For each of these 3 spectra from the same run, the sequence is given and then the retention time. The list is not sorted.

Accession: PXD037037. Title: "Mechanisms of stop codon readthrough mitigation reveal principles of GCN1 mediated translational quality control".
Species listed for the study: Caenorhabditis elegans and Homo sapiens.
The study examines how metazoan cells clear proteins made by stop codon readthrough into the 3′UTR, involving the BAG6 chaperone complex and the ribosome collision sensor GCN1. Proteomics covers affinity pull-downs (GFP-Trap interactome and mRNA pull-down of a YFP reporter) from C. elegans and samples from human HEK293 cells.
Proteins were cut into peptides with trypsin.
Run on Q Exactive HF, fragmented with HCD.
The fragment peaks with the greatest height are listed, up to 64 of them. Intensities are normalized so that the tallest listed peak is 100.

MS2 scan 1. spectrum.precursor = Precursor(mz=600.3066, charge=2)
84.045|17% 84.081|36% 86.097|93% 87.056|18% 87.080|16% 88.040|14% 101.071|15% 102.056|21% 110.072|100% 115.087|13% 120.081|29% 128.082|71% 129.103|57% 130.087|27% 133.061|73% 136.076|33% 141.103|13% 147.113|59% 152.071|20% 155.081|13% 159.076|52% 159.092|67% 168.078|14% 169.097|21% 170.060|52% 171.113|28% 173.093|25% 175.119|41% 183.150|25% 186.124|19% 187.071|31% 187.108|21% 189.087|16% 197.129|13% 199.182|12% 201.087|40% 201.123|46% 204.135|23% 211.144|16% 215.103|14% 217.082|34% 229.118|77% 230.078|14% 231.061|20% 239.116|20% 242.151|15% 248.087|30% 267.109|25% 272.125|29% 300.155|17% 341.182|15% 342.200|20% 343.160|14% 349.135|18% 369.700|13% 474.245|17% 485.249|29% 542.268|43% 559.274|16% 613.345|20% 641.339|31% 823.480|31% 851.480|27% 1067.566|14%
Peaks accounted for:
y1 +N	133.061
y2 +D	248.087
y3 +T	349.135
y5 +PI	559.274
b2 +VD	215.103
b3 +G	272.125
b5 +NR	542.268
b6 +V	641.339
b7 2+ +P	369.700
b8 +I	851.480
b10 +TD	1067.566
y2-H2O	230.078
y2-NH3	231.061
a2	187.108
a6	613.345
a8	823.480
imm. L/I	86.097
imm. N	87.056
imm. D	88.040
ID: VDGNRVPITDN
Match probability: 0.99
Retention time: 44.8 min

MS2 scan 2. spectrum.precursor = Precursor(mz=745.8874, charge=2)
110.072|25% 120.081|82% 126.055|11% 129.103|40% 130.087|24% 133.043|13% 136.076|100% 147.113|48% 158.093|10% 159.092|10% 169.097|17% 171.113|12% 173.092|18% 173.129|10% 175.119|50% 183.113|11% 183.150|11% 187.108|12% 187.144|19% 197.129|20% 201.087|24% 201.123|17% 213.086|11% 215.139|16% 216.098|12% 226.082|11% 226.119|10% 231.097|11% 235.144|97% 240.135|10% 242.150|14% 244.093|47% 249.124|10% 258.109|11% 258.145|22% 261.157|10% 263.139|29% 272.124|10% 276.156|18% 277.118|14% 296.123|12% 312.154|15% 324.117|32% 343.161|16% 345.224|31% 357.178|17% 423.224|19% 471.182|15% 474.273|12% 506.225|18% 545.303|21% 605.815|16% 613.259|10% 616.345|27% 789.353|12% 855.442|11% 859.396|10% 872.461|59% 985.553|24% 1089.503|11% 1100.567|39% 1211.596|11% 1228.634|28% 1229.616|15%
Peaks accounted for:
y1 +R	175.119
y3 +GL	345.224
y4 +E	474.273
y5 +A	545.303
y6 +A	616.345
y8 +QQ	872.461
y9 +I	985.553
y10 +D	1100.567
y11 +Q	1228.634
b2 +YV	263.139
b4 +QD	506.225
y1-NH3	158.093
y8-NH3	855.442
y11-NH3	1211.596
y11-H2O 2+	605.815
a2	235.144
internal GL	171.113
internal AE-CO	173.092
internal AE	201.087
internal QD-CO	216.098
internal IQ	242.150
internal QD	244.093
internal AEG	258.109
internal AAE	272.124
internal VQD	343.161
internal QDI	357.178
imm. Y	136.076
ID: YVQDIQQAAEGLR
Match probability: 0.99
Retention time: 92.2 min

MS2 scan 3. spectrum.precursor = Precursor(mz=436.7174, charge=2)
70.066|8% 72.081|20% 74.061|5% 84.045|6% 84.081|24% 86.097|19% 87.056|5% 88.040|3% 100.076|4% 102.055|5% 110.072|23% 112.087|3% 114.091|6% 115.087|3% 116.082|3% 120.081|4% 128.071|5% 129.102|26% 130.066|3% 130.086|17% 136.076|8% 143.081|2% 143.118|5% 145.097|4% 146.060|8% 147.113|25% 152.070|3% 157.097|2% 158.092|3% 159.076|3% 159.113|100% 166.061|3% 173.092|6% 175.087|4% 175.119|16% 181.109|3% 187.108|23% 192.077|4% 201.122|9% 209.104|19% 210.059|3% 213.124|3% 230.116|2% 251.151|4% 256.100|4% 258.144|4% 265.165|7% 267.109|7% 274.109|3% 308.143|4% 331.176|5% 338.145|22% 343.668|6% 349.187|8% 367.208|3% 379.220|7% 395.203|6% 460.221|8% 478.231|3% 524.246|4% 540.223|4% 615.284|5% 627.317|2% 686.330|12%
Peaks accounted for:
y1 +K	147.113
y2 +W[Oxidation]	349.187
y3 +E	478.231
y4 +H	615.284
y4 2+	308.143
y5 +A	686.330
y5 2+	343.668
b2 +SV	187.108
b3 +A	258.144
b4 +H	395.203
b5 +E	524.246
y1-H2O	129.102
y1-NH3	130.086
y2-H2O	331.176
y3-H2O	460.221
a2	159.113
a4	367.208
internal AH-CO	181.109
internal AH	209.104
internal HE	267.109
internal AHE	338.145
internal AHEW[Oxidation]	540.223
imm. V	72.081
imm. E-H2O	84.045
imm. K-NH3	84.081
imm. E	102.055
imm. H	110.072
ID: SVAHEW[Oxidation]K
Match probability: 0.90
Retention time: 14.9 min